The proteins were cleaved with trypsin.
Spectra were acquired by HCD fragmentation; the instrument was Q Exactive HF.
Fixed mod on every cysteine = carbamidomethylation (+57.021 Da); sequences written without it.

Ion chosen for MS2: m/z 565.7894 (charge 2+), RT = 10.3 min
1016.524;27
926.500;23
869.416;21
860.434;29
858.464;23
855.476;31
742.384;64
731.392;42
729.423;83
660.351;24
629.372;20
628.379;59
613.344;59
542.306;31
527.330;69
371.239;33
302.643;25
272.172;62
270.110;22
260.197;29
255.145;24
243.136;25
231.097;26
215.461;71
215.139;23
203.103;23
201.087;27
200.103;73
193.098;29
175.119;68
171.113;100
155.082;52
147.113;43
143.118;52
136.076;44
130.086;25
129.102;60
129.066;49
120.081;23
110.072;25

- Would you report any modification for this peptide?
  No, there is none to report.

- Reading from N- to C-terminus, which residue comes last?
  K, that is, lysine.

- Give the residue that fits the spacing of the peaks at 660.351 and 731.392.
  The peaks are 71.041 apart, matching alanine (A) with residue mass 71.037.

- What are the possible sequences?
  #1 AGAAEAAEAELK (prob. 0.99)

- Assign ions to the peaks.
  - y1+ +K, 147.113
- y2+ +L, 260.197
- y6+, 660.351
- y7+ +A, 731.392
- y8+ +E, 860.434
- b2+ +AG, 129.066
- b3+ +A, 200.103
- y1-H2O+, 129.102
- y1-NH3+, 130.086

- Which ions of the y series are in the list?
  y1, y2, y6, y7 and y8.